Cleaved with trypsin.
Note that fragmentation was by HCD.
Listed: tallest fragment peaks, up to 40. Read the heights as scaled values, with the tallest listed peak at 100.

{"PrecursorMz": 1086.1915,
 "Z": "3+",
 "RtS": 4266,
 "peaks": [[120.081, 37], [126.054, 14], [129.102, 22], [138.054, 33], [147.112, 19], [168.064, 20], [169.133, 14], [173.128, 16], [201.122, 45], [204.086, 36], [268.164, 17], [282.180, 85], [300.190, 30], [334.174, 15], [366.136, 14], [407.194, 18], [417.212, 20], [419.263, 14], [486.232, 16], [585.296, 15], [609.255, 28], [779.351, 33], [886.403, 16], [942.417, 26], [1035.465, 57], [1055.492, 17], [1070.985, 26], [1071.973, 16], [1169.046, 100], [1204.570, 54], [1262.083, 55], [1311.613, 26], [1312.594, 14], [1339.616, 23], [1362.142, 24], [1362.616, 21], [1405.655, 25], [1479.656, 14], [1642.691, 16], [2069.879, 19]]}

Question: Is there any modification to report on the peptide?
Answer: None.

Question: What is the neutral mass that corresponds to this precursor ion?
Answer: From (m/z − 1.00728) × 3 we get 3255.553 Da.

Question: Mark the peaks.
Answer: y1 +K = 147.112, y3 +EM = 407.194, y5 +SD = 609.255, y7 +GL = 779.351, y8 +Y = 942.417, y9 +L = 1055.492, y11 +HF = 1339.616, y14 +GMD = 1642.691, y18++ = 1035.465, y19++ +A = 1070.985, y21++ +PV = 1169.046, y22++ +A = 1204.570, y23++ +D = 1262.083, y24++ +V = 1311.613, y25++ +T = 1362.142, y26++ +S = 1405.655, b2 +LS = 201.122, b3 +V = 300.190, y1-H2O = 129.102, b3-H2O = 282.180, a2 = 173.128, APV internal = 268.164, SVF internal = 334.174, Imm-F = 120.081

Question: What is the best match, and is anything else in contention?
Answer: LSVFSTVDAPVAPSDKGMDHFLYGLSDEMK (99%)

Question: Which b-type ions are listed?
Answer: b2 and b3.

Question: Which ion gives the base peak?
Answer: Identity of m/z 1169.046: y21++ - the last 21 residues (PVAPSDKGMDHFLYGLSDEMK), charge 2+.

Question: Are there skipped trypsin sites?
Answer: Number missed: 1, directly after K16.

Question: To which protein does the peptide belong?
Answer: Presequence protease, mitochondrial (PITRM1, Q5JRX3), residues 957 to 986.